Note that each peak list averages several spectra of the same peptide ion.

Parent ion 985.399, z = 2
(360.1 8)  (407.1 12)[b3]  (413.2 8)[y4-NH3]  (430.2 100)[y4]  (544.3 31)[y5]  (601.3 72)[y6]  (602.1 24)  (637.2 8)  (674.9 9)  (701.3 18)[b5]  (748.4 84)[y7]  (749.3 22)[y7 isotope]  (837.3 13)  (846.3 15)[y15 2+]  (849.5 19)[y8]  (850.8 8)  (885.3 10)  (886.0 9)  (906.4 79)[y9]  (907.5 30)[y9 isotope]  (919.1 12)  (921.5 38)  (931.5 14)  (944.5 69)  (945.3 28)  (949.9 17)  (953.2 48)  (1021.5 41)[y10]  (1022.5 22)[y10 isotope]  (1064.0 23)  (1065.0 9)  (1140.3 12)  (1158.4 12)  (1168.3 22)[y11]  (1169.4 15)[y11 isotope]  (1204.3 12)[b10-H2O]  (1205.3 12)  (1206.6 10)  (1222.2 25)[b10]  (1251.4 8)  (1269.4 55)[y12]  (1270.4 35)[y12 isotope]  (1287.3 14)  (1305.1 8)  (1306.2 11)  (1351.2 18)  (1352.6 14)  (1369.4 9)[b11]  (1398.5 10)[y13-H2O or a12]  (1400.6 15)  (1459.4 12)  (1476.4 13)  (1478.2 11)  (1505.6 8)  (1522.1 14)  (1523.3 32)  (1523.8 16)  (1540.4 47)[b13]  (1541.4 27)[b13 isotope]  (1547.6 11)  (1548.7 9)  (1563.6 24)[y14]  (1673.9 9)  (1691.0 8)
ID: MM(ox)QFM(ox)TM(ox)DGTFGNPASR
Est. probability: 70%
Also possible: M(ox)MQFM(ox)TM(ox)DGTFGNPASR, 25%
Too few site-determining ions to place the modification firmly.
Protein: Cysteine desulfurase IscS (iscS, P0A6B7)
Protein positions: 23-39

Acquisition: Sample from Escherichia coli. These are CID spectra. Fragment masses are of low resolution, good to about 0.5 m/z.